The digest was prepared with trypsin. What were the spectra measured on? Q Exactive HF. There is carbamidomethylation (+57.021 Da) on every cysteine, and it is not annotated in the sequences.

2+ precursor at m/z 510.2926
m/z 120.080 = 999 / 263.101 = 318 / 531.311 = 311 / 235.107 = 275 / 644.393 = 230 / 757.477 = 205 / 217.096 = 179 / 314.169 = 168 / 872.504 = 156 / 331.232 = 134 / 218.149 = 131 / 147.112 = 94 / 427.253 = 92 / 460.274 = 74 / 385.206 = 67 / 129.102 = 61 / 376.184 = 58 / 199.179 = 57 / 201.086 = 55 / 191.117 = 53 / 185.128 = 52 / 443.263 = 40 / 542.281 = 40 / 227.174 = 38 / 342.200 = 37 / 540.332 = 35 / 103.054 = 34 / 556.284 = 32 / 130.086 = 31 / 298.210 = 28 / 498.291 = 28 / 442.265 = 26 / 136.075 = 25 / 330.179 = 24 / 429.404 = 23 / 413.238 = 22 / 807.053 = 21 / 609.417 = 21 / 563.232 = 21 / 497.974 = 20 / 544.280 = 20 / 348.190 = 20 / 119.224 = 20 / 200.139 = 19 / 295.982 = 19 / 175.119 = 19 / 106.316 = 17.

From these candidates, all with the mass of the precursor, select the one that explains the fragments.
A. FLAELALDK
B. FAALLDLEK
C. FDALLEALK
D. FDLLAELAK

D, FDLLAELAK. Matched b and y ion counts: 2 for A, 2 for B, 6 for C and 10 for D.

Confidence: confident
Peak labels: y1 at 147.11, y2 at 218.15, y3 at 331.23, y4 at 460.27, y5 at 531.31, y6 at 644.39, y7 at 757.48, y8 at 872.50, b2 at 263.10, b3 at 376.18, y1-18 at 129.10, y1-17 at 130.09, y2-18 at 200.14, y4-18 at 442.27, a2 at 235.11, a3 at 348.19, LA internal at 185.13, LL-28 internal at 199.18, AE internal at 201.09, LL internal at 227.17, LLA internal at 298.21, LAE internal at 314.17, DLL internal at 342.20, AELA internal at 385.21, DLLA internal at 413.24, LLAE internal at 427.25, imm(F) at 120.08